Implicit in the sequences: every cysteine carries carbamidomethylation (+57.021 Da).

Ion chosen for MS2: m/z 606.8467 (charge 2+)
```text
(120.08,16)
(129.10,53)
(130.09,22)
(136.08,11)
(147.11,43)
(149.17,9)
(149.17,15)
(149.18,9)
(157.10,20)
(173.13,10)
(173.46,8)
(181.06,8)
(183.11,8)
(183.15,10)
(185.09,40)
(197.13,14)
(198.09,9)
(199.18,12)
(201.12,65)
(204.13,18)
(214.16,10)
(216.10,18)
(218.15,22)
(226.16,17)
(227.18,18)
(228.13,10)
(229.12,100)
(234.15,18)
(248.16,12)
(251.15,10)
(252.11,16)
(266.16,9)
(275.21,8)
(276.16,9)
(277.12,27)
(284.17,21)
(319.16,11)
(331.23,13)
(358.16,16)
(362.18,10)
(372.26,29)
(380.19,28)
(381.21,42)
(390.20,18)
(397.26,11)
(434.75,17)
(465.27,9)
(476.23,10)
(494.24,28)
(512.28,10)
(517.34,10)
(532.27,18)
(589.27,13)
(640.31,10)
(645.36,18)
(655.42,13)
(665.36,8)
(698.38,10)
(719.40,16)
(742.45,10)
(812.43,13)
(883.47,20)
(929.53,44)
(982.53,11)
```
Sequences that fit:
1. SPVPISDEIKK (prob. 99%)
Modifications: none
Chemical formula: C54H93N13O18
Monoisotopic mass: 1211.6762 Da
Mass error: +2.2 ppm
Explained intensity: 27%
Cleavages seen: 7 of 10
Protein match: HMGL-like protein (oadA, D5RB19)
Residues: 379-389
Measured neutral mass: 1211.679 Da
Ion assignments: 129.10 y1-H2O | 130.09 y1-NH3 | 147.11 y1 | 157.10 a2 | 185.09 b2 | 275.21 y2 | 358.16 int DEI | 381.21 b4 | 465.27 y8(2+) | 517.34 y4 | 719.40 y6 | 929.53 y8

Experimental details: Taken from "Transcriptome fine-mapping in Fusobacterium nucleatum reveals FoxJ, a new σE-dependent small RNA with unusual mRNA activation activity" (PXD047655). Organism of origin: Fusobacterium nucleatum subsp. nucleatum ATCC 23726. The peptides come from proteins digested with trypsin. Spectra from Orbitrap Fusion, fragmentation method HCD.